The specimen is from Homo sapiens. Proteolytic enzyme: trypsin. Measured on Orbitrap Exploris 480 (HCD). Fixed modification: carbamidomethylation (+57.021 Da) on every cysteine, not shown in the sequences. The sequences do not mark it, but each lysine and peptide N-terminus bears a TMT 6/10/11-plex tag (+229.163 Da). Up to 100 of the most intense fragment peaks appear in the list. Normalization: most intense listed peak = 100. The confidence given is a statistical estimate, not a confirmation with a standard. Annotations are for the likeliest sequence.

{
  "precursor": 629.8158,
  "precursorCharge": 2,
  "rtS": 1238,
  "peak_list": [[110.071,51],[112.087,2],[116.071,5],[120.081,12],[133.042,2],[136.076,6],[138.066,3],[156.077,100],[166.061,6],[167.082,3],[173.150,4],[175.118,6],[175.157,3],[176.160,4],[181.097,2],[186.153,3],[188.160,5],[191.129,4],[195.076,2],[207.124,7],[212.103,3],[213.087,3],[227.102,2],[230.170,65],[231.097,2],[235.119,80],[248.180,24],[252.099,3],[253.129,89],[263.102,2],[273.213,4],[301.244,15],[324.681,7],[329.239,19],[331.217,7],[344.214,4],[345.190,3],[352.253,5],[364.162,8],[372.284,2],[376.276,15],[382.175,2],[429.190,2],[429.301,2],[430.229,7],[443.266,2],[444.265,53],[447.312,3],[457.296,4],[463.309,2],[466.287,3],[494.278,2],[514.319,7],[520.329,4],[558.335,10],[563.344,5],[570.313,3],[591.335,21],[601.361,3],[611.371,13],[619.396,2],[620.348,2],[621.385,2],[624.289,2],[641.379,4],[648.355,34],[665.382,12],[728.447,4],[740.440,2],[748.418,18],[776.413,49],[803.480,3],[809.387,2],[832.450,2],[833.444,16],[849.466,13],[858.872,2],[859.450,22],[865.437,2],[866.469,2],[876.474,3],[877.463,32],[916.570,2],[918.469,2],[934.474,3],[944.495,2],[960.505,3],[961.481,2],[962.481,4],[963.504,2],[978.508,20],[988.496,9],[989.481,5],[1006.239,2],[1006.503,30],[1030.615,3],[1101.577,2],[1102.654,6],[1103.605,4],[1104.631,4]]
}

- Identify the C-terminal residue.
  Residue: histidine (H).

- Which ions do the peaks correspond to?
  156.077 [y1 +H], 253.129 [y2 +P], 382.175 [y3 +E], 329.239 [b1 +V], 444.265 [b2 +D], 591.335 [b3 +F], 648.355 [b4 +G], 776.413 [b5 +Q], 877.463 [b6 +T], 1006.503 [b7 +E], 138.066 [y1-18], 235.119 [y2-18], 364.162 [y3-18], 859.450 [b6-18], 988.496 [b7-18], 989.481 [b7-17], 301.244 [a1], 563.344 [a3], 748.418 [a5], 849.466 [a6], 978.508 [a7], 213.087 [internal TE-18], 227.102 [internal EP], 231.097 [internal TE], 263.102 [internal DF], 110.071 [imm H], 120.081 [imm F], 230.170 [cleaved tag]

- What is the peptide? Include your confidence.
  * VDFGQTEPH - 99%

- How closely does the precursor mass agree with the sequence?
  Using the theoretical m/z of 629.8169, one obtains an error of -1.8 ppm.